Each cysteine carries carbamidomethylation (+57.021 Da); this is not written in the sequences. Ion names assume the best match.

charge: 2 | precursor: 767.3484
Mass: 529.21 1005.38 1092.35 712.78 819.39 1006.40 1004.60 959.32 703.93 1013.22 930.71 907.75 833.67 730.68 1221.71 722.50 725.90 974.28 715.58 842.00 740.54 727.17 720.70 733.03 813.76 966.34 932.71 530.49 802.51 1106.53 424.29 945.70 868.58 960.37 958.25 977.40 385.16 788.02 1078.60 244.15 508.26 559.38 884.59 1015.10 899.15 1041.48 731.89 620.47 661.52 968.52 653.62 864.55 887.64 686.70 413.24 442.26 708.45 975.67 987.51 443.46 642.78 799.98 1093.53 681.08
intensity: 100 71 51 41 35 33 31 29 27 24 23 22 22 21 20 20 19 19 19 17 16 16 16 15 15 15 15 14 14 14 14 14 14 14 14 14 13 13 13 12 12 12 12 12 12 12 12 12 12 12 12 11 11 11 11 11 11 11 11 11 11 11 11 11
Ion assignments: 244.15 (y2) | 442.26 (y4) | 529.21 (y5) | 819.39 (b7) | 1005.38 (b8) | 1092.35 (b9) | 424.29 (y4-H2O) | 385.16 (b3-H2O) | 1006.40 (b8 isotope) | 1093.53 (b9 isotope)
Peptide candidates: {"[Formyl]-ITCTEEGWSPTPK": 0.40}
Neutral mass: 1532.682 Da

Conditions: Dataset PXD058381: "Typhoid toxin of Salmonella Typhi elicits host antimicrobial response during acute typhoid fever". The biological source of the sample is Homo sapiens. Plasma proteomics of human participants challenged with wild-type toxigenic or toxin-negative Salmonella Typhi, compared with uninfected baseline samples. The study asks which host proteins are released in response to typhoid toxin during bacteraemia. The proteins had been digested by trypsin. Mass spectrometer: LTQ Orbitrap Elite. Fragmentation method: CID. Fragment tolerance: 0.5 m/z.